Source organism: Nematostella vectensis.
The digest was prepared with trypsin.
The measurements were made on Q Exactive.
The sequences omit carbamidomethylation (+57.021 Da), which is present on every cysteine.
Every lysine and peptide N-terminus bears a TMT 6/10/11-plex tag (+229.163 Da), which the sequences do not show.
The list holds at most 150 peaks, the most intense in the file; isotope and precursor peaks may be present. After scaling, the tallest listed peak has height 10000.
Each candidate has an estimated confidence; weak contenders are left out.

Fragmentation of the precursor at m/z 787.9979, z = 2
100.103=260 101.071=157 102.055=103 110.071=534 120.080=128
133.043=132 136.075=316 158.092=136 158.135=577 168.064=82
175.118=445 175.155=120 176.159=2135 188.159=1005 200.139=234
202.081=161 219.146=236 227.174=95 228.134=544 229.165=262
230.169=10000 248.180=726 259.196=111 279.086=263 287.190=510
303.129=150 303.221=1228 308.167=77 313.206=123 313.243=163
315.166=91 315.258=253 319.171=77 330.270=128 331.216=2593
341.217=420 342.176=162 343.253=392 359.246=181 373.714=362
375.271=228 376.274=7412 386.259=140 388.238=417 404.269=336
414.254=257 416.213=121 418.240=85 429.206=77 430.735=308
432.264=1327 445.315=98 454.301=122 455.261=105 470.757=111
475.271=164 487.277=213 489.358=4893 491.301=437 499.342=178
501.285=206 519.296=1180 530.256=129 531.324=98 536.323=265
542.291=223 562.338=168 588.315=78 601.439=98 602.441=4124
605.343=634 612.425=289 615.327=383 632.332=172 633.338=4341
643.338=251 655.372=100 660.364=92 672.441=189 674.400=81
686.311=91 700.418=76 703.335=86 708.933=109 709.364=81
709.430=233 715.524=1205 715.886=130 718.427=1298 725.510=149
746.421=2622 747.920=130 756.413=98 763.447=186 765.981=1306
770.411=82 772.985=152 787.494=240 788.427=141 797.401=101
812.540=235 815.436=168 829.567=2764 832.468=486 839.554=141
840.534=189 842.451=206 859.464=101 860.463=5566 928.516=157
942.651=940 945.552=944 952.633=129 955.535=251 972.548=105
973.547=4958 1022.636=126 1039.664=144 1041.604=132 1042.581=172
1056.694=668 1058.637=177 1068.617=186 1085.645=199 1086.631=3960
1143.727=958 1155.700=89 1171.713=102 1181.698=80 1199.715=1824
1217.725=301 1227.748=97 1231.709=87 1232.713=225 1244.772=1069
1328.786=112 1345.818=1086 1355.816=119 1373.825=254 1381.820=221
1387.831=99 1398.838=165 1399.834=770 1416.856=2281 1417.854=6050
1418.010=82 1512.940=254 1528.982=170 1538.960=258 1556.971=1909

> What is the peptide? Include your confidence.
#1 TTSNINIIIK, 99%

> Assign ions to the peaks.
tag ion 230.17, y(1)+ 376.27, b(6)+ 860.46, b(7)+ 973.55, y(2)+ 489.36, b(4)+ 633.34, y(3)+ 602.44, b(8)+ 1086.63, y(5)+ 829.57, b(5)+ 746.42, b(1)+ 331.22, b(9)+ 1199.72, b(2)+ 432.26, a(5)+ 718.43, a(1)+ 303.22, y(4)+ 715.52, b(3)+ 519.30, y(9)+ 1244.77, y(8)+ 1143.73, a(7)+ 945.55, y(6)+ 942.65, y(7)+ 1056.69, a(4)+ 605.34, int NI 228.13, a(6)+ 832.47, a(3)+ 491.30, int INI 341.22, b(4)-H2O+ 615.33, a(2)+ 404.27, b(2)-H2O+ 414.25, b(7)-H2O+ 955.54, y(5)-NH3+ 812.54, int NI-CO 200.14, b(3)-H2O+ 501.29, b(6)-H2O+ 842.45, b(8)-H2O+ 1068.62, y(1)-NH3+ 359.25, a(8)+ 1058.64, int NIN 342.18, int SN 202.08, int TSN 303.13, y(7)-NH3+ 1039.66, int INII 454.30, int TSNI 416.21, int NINI 455.26, a(9)+ 1171.71, y(9)-NH3+ 1227.75, int II 227.17, int SNI 315.17, b(9)-H2O+ 1181.70, int SNIN 429.21

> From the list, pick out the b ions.
b1, b2, b3, b4, b5, b6, b7, b8 and b9.